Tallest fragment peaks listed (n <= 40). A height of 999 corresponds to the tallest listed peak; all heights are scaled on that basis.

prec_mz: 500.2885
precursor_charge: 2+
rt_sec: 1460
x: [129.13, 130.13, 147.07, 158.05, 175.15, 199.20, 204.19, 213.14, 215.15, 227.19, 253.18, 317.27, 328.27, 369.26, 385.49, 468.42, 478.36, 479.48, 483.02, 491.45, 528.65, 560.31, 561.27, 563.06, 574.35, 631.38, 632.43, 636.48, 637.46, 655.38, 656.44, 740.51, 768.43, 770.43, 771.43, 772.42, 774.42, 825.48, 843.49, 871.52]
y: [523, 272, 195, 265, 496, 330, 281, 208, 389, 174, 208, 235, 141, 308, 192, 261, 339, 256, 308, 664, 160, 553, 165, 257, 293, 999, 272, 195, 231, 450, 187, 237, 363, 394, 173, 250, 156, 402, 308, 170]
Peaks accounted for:
y_1 +R: 175.15
y_6: 560.31
y_7 +A: 631.38
b_2 +(ac)-GL: 213.14
b_3 +R: 369.26
b_7: 655.38
b_8 +L: 768.43
b_9 +G: 825.48
y_1-NH3: 158.05
y_2-NH3: 215.15
a_8: 740.51
y_3-NH3 or b_7++: 328.27
prec-H2O++: 491.45
y_6 iso1: 561.27
y_7 iso1: 632.43
b_7 iso1: 656.44
Proposed peptides: {"(ac)-GLRAGGTLGR": "very high"}
Elemental formula: C41H74N16O13; Bonds covered: 6 of 9; Species: Homo sapiens; Observed mass: 998.562 Da

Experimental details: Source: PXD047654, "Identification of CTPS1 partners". The biological material was derived from Homo sapiens. Recorded for this sample: strain: HEK293T; material: cells; extract: GFP-Trap immunoprecipitate, on-bead tryptic digest. Proteins were proteolysed with trypsin. The fragmentation method was HCD, and the measurements were made on Orbitrap Fusion. Fragments were measured at unit resolution, so match them within 0.5 m/z.